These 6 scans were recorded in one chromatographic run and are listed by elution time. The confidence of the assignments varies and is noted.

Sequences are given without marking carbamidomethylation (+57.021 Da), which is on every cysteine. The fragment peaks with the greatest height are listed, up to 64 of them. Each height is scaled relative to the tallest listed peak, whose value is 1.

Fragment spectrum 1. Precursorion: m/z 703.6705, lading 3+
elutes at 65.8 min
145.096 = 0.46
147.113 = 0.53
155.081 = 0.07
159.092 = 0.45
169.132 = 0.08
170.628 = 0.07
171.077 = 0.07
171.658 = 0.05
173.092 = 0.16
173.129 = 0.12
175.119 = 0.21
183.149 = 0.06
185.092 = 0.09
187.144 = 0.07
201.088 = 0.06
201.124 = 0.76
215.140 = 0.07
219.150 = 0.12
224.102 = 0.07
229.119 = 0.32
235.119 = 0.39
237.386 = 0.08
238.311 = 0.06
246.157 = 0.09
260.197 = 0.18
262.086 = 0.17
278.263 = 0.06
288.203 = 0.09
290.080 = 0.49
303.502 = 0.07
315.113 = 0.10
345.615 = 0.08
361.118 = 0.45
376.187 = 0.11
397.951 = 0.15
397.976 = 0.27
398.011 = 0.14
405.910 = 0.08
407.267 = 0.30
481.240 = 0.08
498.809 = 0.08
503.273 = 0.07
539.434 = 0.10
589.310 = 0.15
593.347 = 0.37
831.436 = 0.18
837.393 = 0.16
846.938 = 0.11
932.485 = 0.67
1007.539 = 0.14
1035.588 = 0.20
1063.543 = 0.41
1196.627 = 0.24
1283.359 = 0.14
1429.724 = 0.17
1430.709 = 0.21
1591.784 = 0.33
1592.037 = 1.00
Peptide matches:
- ATCEAFPHCESIIWFIK: highly likely, 90%
Identified fragments:
145.096 = 0.46 [a2]
147.113 = 0.53 [y1]
155.081 = 0.07 [b2-H2O]
159.092 = 0.45 [W immonium]
169.132 = 0.08 [?]
170.628 = 0.07 [?]
171.077 = 0.07 [?]
171.658 = 0.05 [?]
173.092 = 0.16 [b2]
173.129 = 0.12 [?]
175.119 = 0.21 [?]
183.149 = 0.06 [?]
185.092 = 0.09 [?]
187.144 = 0.07 [?]
201.088 = 0.06 [?]
201.124 = 0.76 [?]
215.140 = 0.07 [?]
219.150 = 0.12 [?]
224.102 = 0.07 [?]
229.119 = 0.32 [?]
235.119 = 0.39 [?]
237.386 = 0.08 [?]
238.311 = 0.06 [?]
246.157 = 0.09 [?]
260.197 = 0.18 [y2]
262.086 = 0.17 [?]
278.263 = 0.06 [?]
288.203 = 0.09 [?]
290.080 = 0.49 [?]
303.502 = 0.07 [?]
315.113 = 0.10 [b3-H2O]
345.615 = 0.08 [?]
361.118 = 0.45 [internal CEA]
376.187 = 0.11 [?]
397.951 = 0.15 [?]
397.976 = 0.27 [?]
398.011 = 0.14 [?]
405.910 = 0.08 [?]
407.267 = 0.30 [y3]
481.240 = 0.08 [?]
498.809 = 0.08 [?]
503.273 = 0.07 [?]
539.434 = 0.10 [?]
589.310 = 0.15 [y9-H2O^2]
593.347 = 0.37 [y4]
831.436 = 0.18 [?]
837.393 = 0.16 [?]
846.938 = 0.11 [?]
932.485 = 0.67 [?]
1007.539 = 0.14 [?]
1035.588 = 0.20 [y8]
1063.543 = 0.41 [?]
1196.627 = 0.24 [?]
1283.359 = 0.14 [?]
1429.724 = 0.17 [y11]
1430.709 = 0.21 [?]
1591.784 = 0.33 [?]
1592.037 = 1.00 [?]

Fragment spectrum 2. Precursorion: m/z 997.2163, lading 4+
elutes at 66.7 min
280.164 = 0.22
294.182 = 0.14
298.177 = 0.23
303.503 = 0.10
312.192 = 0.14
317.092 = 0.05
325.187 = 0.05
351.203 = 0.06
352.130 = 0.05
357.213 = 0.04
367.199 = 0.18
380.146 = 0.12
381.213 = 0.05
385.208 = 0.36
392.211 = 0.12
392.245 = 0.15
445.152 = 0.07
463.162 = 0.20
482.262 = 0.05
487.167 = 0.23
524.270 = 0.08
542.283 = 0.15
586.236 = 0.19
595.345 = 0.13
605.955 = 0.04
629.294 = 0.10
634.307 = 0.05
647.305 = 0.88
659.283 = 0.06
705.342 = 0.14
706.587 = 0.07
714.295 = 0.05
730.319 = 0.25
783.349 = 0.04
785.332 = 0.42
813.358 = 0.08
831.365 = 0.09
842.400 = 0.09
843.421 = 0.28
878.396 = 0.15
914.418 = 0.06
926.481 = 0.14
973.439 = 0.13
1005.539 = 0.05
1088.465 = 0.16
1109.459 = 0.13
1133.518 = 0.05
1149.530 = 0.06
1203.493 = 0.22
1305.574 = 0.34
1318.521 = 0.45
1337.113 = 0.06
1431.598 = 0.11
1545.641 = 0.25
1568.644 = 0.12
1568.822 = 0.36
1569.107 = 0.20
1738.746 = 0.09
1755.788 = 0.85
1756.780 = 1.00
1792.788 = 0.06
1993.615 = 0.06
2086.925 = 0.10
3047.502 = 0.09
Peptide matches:
- CSSQPGLTYDPVPSLSPITTEPINLDDDMHAEQTEK: highly likely, 90%
Identified fragments:
280.164 = 0.22 [internal PSL-H2O]
294.182 = 0.14 [internal PVP]
298.177 = 0.23 [internal PSL]
303.503 = 0.10 [?]
312.192 = 0.14 [internal PIT]
317.092 = 0.05 [b3-H2O]
325.187 = 0.05 [internal PIN]
351.203 = 0.06 [?]
352.130 = 0.05 [?]
357.213 = 0.04 [?]
367.199 = 0.18 [?]
380.146 = 0.12 [internal TYD]
381.213 = 0.05 [internal PVPS]
385.208 = 0.36 [internal PSLS]
392.211 = 0.12 [?]
392.245 = 0.15 [?]
445.152 = 0.07 [b4-H2O]
463.162 = 0.20 [b4]
482.262 = 0.05 [internal PSLSP]
487.167 = 0.23 [?]
524.270 = 0.08 [?]
542.283 = 0.15 [internal PITTE]
586.236 = 0.19 [?]
595.345 = 0.13 [internal PSLSPI]
605.955 = 0.04 [?]
629.294 = 0.10 [?]
634.307 = 0.05 [y5]
647.305 = 0.88 [internal PGLTYD]
659.283 = 0.06 [?]
705.342 = 0.14 [y6]
706.587 = 0.07 [?]
714.295 = 0.05 [?]
730.319 = 0.25 [b7]
783.349 = 0.04 [?]
785.332 = 0.42 [?]
813.358 = 0.08 [b8-H2O]
831.365 = 0.09 [b8]
842.400 = 0.09 [y7]
843.421 = 0.28 [?]
878.396 = 0.15 [y15^2]
914.418 = 0.06 [?]
926.481 = 0.14 [?]
973.439 = 0.13 [y8]
1005.539 = 0.05 [?]
1088.465 = 0.16 [y9]
1109.459 = 0.13 [b10]
1133.518 = 0.05 [?]
1149.530 = 0.06 [?]
1203.493 = 0.22 [y10]
1305.574 = 0.34 [b12]
1318.521 = 0.45 [y11]
1337.113 = 0.06 [?]
1431.598 = 0.11 [y12]
1545.641 = 0.25 [y13]
1568.644 = 0.12 [?]
1568.822 = 0.36 [?]
1569.107 = 0.20 [?]
1738.746 = 0.09 [y15-NH3]
1755.788 = 0.85 [y15]
1756.780 = 1.00 [y15 13C]
1792.788 = 0.06 [?]
1993.615 = 0.06 [?]
2086.925 = 0.10 [y18]
3047.502 = 0.09 [?]

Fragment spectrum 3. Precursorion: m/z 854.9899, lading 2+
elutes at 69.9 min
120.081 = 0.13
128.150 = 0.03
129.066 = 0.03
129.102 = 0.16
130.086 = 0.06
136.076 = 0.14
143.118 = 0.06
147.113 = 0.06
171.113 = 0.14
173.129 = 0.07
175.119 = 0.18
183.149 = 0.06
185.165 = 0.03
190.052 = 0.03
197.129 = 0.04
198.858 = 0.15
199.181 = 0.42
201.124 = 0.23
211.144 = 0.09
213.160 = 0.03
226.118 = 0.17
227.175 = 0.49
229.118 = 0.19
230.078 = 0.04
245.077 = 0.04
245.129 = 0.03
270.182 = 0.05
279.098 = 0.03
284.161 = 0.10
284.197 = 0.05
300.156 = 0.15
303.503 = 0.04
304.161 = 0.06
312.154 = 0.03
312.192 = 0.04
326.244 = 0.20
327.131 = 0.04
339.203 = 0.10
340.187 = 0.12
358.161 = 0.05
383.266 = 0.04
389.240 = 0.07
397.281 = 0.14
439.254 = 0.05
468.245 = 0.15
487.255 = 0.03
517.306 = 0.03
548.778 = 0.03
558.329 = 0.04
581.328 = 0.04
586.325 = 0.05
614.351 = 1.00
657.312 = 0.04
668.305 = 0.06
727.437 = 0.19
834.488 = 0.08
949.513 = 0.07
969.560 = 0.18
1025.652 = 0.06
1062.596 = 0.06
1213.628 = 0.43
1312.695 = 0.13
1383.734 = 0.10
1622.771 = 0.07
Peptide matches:
- LIVAVDELELPQLEK: almost certain, 99%
Identified fragments:
120.081 = 0.13 [?]
128.150 = 0.03 [?]
129.066 = 0.03 [?]
129.102 = 0.16 [y1-H2O]
130.086 = 0.06 [y1-NH3]
136.076 = 0.14 [?]
143.118 = 0.06 [internal VA-CO]
147.113 = 0.06 [y1]
171.113 = 0.14 [internal VA]
173.129 = 0.07 [?]
175.119 = 0.18 [?]
183.149 = 0.06 [internal LP-CO]
185.165 = 0.03 [internal IV-CO]
190.052 = 0.03 [?]
197.129 = 0.04 [?]
198.858 = 0.15 [?]
199.181 = 0.42 [a2]
201.124 = 0.23 [?]
211.144 = 0.09 [internal LP]
213.160 = 0.03 [internal IV]
226.118 = 0.17 [internal PQ]
227.175 = 0.49 [b2]
229.118 = 0.19 [?]
230.078 = 0.04 [?]
245.077 = 0.04 [internal DE]
245.129 = 0.03 [?]
270.182 = 0.05 [internal VAV]
279.098 = 0.03 [?]
284.161 = 0.10 [?]
284.197 = 0.05 [internal IVA]
300.156 = 0.15 [?]
303.503 = 0.04 [?]
304.161 = 0.06 [?]
312.154 = 0.03 [?]
312.192 = 0.04 [?]
326.244 = 0.20 [b3]
327.131 = 0.04 [?]
339.203 = 0.10 [internal LPQ]
340.187 = 0.12 [internal ELP]
358.161 = 0.05 [internal DEL]
383.266 = 0.04 [internal IVAV]
389.240 = 0.07 [y3]
397.281 = 0.14 [b4]
439.254 = 0.05 [?]
468.245 = 0.15 [internal ELPQ]
487.255 = 0.03 [?]
517.306 = 0.03 [?]
548.778 = 0.03 [?]
558.329 = 0.04 [?]
581.328 = 0.04 [?]
586.325 = 0.05 [?]
614.351 = 1.00 [y5]
657.312 = 0.04 [?]
668.305 = 0.06 [?]
727.437 = 0.19 [y6]
834.488 = 0.08 [?]
949.513 = 0.07 [?]
969.560 = 0.18 [y8]
1025.652 = 0.06 [?]
1062.596 = 0.06 [?]
1213.628 = 0.43 [y10]
1312.695 = 0.13 [y11]
1383.734 = 0.10 [y12]
1622.771 = 0.07 [?]

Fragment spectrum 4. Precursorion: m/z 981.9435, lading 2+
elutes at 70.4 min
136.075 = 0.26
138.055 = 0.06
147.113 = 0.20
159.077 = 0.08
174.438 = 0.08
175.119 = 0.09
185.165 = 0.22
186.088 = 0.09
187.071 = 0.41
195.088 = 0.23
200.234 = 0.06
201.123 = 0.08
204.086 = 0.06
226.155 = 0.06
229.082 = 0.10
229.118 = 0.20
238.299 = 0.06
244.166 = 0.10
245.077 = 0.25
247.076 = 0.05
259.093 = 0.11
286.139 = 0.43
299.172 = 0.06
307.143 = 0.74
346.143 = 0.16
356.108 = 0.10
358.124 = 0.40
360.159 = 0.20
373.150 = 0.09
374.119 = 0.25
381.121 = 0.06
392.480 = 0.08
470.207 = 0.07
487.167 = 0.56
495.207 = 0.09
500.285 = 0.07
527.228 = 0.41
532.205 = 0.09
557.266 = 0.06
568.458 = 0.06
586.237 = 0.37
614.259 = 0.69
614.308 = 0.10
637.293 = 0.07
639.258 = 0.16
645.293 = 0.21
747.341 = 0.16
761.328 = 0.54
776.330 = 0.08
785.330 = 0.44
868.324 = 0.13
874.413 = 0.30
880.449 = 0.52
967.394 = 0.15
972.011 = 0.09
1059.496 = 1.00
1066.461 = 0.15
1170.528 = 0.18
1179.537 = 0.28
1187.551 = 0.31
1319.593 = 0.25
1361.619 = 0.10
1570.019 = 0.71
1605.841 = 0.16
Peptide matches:
- GEVMDLMQGQLFSGYCK: almost certain, 99%
Identified fragments:
136.075 = 0.26 [Y immonium]
138.055 = 0.06 [?]
147.113 = 0.20 [y1]
159.077 = 0.08 [a2]
174.438 = 0.08 [?]
175.119 = 0.09 [?]
185.165 = 0.22 [?]
186.088 = 0.09 [internal QG]
187.071 = 0.41 [b2]
195.088 = 0.23 [?]
200.234 = 0.06 [?]
201.123 = 0.08 [internal EV-CO]
204.086 = 0.06 [?]
226.155 = 0.06 [?]
229.082 = 0.10 [?]
229.118 = 0.20 [internal EV]
238.299 = 0.06 [?]
244.166 = 0.10 [?]
245.077 = 0.25 [?]
247.076 = 0.05 [internal MD]
259.093 = 0.11 [?]
286.139 = 0.43 [b3]
299.172 = 0.06 [internal GQL]
307.143 = 0.74 [y2]
346.143 = 0.16 [internal VMD]
356.108 = 0.10 [?]
358.124 = 0.40 [?]
360.159 = 0.20 [internal EVM]
373.150 = 0.09 [?]
374.119 = 0.25 [?]
381.121 = 0.06 [internal GYC]
392.480 = 0.08 [?]
470.207 = 0.07 [y3]
487.167 = 0.56 [?]
495.207 = 0.09 [?]
500.285 = 0.07 [?]
527.228 = 0.41 [y4]
532.205 = 0.09 [b5]
557.266 = 0.06 [?]
568.458 = 0.06 [?]
586.237 = 0.37 [?]
614.259 = 0.69 [y5]
614.308 = 0.10 [?]
637.293 = 0.07 [?]
639.258 = 0.16 [?]
645.293 = 0.21 [b6]
747.341 = 0.16 [?]
761.328 = 0.54 [y6]
776.330 = 0.08 [b7]
785.330 = 0.44 [?]
868.324 = 0.13 [?]
874.413 = 0.30 [y7]
880.449 = 0.52 [?]
967.394 = 0.15 [?]
972.011 = 0.09 [?]
1059.496 = 1.00 [y9]
1066.461 = 0.15 [?]
1170.528 = 0.18 [y10-NH3]
1179.537 = 0.28 [?]
1187.551 = 0.31 [y10]
1319.593 = 0.25 [?]
1361.619 = 0.10 [?]
1570.019 = 0.71 [?]
1605.841 = 0.16 [?]

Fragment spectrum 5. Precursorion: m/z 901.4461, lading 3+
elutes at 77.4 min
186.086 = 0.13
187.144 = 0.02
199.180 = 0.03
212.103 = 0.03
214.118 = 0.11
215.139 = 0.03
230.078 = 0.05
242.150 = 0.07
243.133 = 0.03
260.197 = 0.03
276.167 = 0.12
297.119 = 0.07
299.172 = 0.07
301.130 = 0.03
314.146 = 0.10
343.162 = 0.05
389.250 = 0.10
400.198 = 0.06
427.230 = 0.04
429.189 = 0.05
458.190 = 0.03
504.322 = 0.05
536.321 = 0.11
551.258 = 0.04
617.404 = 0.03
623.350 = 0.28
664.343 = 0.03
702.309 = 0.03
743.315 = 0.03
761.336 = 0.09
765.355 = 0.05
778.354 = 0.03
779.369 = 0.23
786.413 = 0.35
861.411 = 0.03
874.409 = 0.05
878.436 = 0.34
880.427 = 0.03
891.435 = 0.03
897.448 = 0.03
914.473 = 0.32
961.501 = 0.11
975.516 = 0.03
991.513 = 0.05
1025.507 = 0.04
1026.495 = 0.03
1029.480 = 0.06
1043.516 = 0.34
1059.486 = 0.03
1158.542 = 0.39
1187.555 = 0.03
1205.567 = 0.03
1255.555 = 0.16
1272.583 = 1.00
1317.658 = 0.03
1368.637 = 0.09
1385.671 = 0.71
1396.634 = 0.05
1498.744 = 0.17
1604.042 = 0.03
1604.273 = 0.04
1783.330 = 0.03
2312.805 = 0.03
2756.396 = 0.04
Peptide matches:
- VNWQSYLQGQIINDEQYSFITR: almost certain, 99%
Identified fragments:
186.086 = 0.13 [internal QG]
187.144 = 0.02 [internal IT-CO]
199.180 = 0.03 [?]
212.103 = 0.03 [?]
214.118 = 0.11 [b2]
215.139 = 0.03 [internal IT]
230.078 = 0.05 [internal ND]
242.150 = 0.07 [internal LQ]
243.133 = 0.03 [?]
260.197 = 0.03 [?]
276.167 = 0.12 [y2]
297.119 = 0.07 [?]
299.172 = 0.07 [internal LQG]
301.130 = 0.03 [internal NW]
314.146 = 0.10 [internal QGQ]
343.162 = 0.05 [internal IND]
389.250 = 0.10 [y3]
400.198 = 0.06 [b3]
427.230 = 0.04 [internal LQGQ]
429.189 = 0.05 [internal NWQ]
458.190 = 0.03 [?]
504.322 = 0.05 [?]
536.321 = 0.11 [y4]
551.258 = 0.04 [?]
617.404 = 0.03 [?]
623.350 = 0.28 [y5]
664.343 = 0.03 [?]
702.309 = 0.03 [?]
743.315 = 0.03 [?]
761.336 = 0.09 [?]
765.355 = 0.05 [?]
778.354 = 0.03 [b6]
779.369 = 0.23 [?]
786.413 = 0.35 [y6]
861.411 = 0.03 [?]
874.409 = 0.05 [b7-NH3]
878.436 = 0.34 [?]
880.427 = 0.03 [?]
891.435 = 0.03 [b7]
897.448 = 0.03 [y7-NH3]
914.473 = 0.32 [y7]
961.501 = 0.11 [?]
975.516 = 0.03 [?]
991.513 = 0.05 [?]
1025.507 = 0.04 [y8-H2O]
1026.495 = 0.03 [y8-NH3]
1029.480 = 0.06 [?]
1043.516 = 0.34 [y8]
1059.486 = 0.03 [b9-NH3]
1158.542 = 0.39 [y9]
1187.555 = 0.03 [b10-NH3]
1205.567 = 0.03 [?]
1255.555 = 0.16 [y10-NH3]
1272.583 = 1.00 [y10]
1317.658 = 0.03 [b11]
1368.637 = 0.09 [y11-NH3]
1385.671 = 0.71 [y11]
1396.634 = 0.05 [?]
1498.744 = 0.17 [y12]
1604.042 = 0.03 [?]
1604.273 = 0.04 [?]
1783.330 = 0.03 [?]
2312.805 = 0.03 [?]
2756.396 = 0.04 [?]

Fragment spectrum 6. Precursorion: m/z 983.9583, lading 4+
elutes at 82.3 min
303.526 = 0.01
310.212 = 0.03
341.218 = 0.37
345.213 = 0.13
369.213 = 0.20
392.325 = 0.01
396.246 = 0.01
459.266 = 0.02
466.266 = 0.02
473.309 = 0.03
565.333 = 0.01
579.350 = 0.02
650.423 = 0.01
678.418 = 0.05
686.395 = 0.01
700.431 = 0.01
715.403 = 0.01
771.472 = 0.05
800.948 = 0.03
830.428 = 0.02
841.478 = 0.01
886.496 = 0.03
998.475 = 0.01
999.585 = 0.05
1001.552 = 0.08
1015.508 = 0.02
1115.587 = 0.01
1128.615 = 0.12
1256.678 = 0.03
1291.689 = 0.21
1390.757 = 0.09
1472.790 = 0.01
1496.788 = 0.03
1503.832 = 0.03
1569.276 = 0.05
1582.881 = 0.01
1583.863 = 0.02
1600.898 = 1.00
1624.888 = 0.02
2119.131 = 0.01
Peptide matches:
- DIQEPIMDAASSIGSSLSGNQSNGNSEQNPFANLAGGVR: about even, 60%
Identified fragments:
303.526 = 0.01 [?]
310.212 = 0.03 [?]
341.218 = 0.37 [?]
345.213 = 0.13 [?]
369.213 = 0.20 [?]
392.325 = 0.01 [?]
396.246 = 0.01 [?]
459.266 = 0.02 [y5]
466.266 = 0.02 [?]
473.309 = 0.03 [?]
565.333 = 0.01 [?]
579.350 = 0.02 [?]
650.423 = 0.01 [?]
678.418 = 0.05 [?]
686.395 = 0.01 [y7]
700.431 = 0.01 [?]
715.403 = 0.01 [?]
771.472 = 0.05 [?]
800.948 = 0.03 [?]
830.428 = 0.02 [?]
841.478 = 0.01 [?]
886.496 = 0.03 [?]
998.475 = 0.01 [?]
999.585 = 0.05 [?]
1001.552 = 0.08 [y10]
1015.508 = 0.02 [?]
1115.587 = 0.01 [y11]
1128.615 = 0.12 [?]
1256.678 = 0.03 [?]
1291.689 = 0.21 [?]
1390.757 = 0.09 [?]
1472.790 = 0.01 [?]
1496.788 = 0.03 [?]
1503.832 = 0.03 [?]
1569.276 = 0.05 [?]
1582.881 = 0.01 [?]
1583.863 = 0.02 [?]
1600.898 = 1.00 [?]
1624.888 = 0.02 [?]
2119.131 = 0.01 [?]

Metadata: Derived from Schistosoma mansoni. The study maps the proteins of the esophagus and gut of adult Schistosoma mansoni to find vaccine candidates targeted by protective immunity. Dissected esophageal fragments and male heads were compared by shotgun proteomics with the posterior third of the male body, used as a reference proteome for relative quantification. Sample details: material: esophageal fragment; time: adult, 45 days after mouse infection. The proteins had been digested by trypsin.